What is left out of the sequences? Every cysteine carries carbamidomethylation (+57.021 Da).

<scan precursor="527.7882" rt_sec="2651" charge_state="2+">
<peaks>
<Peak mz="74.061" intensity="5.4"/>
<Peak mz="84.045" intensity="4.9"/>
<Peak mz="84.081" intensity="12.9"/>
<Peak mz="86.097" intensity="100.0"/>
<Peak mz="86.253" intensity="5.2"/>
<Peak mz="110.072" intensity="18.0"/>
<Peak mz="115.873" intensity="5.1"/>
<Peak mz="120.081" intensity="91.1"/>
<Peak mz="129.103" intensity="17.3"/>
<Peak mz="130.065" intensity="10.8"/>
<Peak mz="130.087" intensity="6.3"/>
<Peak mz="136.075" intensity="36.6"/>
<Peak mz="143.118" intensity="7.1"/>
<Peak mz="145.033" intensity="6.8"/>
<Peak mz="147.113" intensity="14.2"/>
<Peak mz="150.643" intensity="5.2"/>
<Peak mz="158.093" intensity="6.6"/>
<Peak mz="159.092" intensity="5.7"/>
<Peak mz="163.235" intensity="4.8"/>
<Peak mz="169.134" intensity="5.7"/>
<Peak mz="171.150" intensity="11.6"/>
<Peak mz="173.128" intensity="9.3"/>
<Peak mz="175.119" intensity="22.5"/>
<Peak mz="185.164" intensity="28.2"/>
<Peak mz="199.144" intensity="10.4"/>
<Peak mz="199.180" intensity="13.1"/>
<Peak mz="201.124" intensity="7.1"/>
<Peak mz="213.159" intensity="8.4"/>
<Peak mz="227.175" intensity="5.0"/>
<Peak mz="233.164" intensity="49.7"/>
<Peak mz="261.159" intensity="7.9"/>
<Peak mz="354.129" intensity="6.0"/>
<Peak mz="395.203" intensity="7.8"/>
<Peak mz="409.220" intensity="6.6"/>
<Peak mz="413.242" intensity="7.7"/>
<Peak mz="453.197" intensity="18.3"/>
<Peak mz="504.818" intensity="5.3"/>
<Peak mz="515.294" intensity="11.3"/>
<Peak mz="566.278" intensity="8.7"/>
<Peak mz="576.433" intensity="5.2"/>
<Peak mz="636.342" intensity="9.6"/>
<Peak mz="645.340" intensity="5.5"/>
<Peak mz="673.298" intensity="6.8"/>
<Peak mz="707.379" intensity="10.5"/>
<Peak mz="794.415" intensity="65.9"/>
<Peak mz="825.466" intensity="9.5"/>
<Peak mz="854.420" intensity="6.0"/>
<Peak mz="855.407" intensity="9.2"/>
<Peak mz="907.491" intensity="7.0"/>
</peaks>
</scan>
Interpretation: FLSANLYAR
Posterior probability: 0.99
Also possible: none
Modifications: none | Elemental formula: C49H75N13O13 | Error: +1.1 ppm | Matched intensity: 57% | Bond coverage: 6 of 8 | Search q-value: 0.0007 | Source protein: Coatomer subunit beta (ASPBRDRAFT_174744, A0A1L9UQ15) | Location: 897-905 | Taxon: Aspergillus brasiliensis
Identified fragments:
m/z 86.10: imm(L/I)
m/z 120.08: imm(F)
m/z 136.08: imm(Y)
m/z 158.09: y1-NH3+
m/z 173.13: int LS-CO
m/z 175.12: y1+
m/z 201.12: int LS
m/z 233.16: a2+
m/z 261.16: b2+
m/z 409.22: y3+
m/z 636.34: y5+
m/z 707.38: y6+
m/z 794.42: y7+
m/z 907.49: y8+

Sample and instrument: The sample was obtained from Aspergillus brasiliensis CBS 101740. Recorded for this sample: strain: CBS 101740; material: conidia; treatment: pulsed light; dose: 1.24 J/cm2. Cleavage enzyme: trypsin. The data come from Q Exactive HF.